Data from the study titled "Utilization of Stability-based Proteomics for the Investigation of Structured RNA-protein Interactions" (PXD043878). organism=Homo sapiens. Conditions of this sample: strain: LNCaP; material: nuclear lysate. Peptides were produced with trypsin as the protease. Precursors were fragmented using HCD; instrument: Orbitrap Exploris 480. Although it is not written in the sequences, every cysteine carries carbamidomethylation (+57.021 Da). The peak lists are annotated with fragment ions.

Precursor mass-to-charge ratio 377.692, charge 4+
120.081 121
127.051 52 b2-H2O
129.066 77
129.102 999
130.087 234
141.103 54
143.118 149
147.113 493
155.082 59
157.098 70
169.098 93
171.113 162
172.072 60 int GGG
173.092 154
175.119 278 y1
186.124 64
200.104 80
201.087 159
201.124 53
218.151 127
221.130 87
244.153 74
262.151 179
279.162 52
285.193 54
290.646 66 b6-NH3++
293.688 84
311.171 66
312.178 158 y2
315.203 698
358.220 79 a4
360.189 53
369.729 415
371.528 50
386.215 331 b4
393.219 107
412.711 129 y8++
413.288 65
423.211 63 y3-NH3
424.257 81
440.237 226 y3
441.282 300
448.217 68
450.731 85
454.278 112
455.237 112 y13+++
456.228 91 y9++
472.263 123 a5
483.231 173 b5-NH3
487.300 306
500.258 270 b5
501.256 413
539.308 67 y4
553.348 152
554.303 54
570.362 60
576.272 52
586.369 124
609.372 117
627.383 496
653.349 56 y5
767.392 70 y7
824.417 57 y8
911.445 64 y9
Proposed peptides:
  GSR[+28.0313]GNPSGGGNVQHR (medium, 80%)
Measured neutral mass: 1506.739 Da